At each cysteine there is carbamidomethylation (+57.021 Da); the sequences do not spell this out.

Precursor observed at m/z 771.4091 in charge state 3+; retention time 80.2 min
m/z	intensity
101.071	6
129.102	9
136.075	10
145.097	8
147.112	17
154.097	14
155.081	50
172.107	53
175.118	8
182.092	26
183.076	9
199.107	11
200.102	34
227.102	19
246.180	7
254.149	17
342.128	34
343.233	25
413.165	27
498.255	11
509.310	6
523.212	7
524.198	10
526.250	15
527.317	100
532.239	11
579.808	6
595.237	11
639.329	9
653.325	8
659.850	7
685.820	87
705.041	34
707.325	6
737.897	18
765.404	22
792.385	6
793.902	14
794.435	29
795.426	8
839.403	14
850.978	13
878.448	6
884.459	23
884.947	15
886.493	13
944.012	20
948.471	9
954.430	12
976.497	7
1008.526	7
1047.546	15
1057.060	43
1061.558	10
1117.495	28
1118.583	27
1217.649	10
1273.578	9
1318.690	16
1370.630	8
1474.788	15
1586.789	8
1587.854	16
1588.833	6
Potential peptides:
1. QAPEDAILGVTVAYNKDPSPVK (high)
PTMs: none; Formula: C103H166N26O34; Theoretical neutral mass: 2311.2060 Da; Precursor mass error: -0.2 ppm; Intensity explained: 67%; Bonds covered: 15 of 21; Precursor neutral mass: 2311.205 Da; Residues whose order the peaks leave open: Q1-A2, G9-V10, Y14-D17, P18-S19
What each peak is: [(101.071, "a1"), (129.102, "y1-H2O"), (136.075, "imm. Y"), (147.112, "y1"), (172.107, "a2"), (182.092, "b2-H2O"), (183.076, "b2-NH3"), (199.107, "internal-PE-CO"), (200.102, "b2"), (227.102, "internal-PE"), (246.180, "y2"), (342.128, "internal-PED"), (343.233, "y3"), (413.165, "internal-APED"), (509.310, "y5-H2O"), (523.212, "b5-H2O"), (524.198, "b5-NH3"), (526.250, "internal-PEDAI"), (527.317, "y5"), (595.237, "b6-NH3"), (639.329, "internal-PEDAIL"), (659.850, "y12++"), (705.041, "y20+++"), (737.897, "y14++"), (765.404, "p-H2O+++"), (794.435, "y15++"), (850.978, "y16++"), (884.947, "b17-NH3++"), (886.493, "y17++"), (944.012, "y18++"), (976.497, "b10-H2O"), (1008.526, "y19++"), (1047.546, "y9"), (1057.060, "y20++"), (1118.583, "y10"), (1217.649, "y11"), (1318.690, "y12"), (1474.788, "y14"), (1587.854, "y15")]
Further peaks fit a co-eluting peptide: TAPGVYDWSLYDR, 2+, precursor 771.86. Ions: y1 175.118, y5 653.325, y6 839.403, y7 954.430, y8 1117.495, y10 1273.578, y11 1370.630

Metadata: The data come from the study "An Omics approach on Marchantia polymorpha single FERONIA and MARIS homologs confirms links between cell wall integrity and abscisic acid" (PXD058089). Origin (species): Marchantia polymorpha. Sample conditions: run type: fraction series; material: thallus with rhizoids; pooled conditions: Tak-1, Tak-2, Mpfer-1, Mpmri-1; extract: strong cation exchange fractionation; fraction: SCX fraction 6. The digest was prepared with trypsin. Instrument and fragmentation method: Q Exactive Plus, HCD.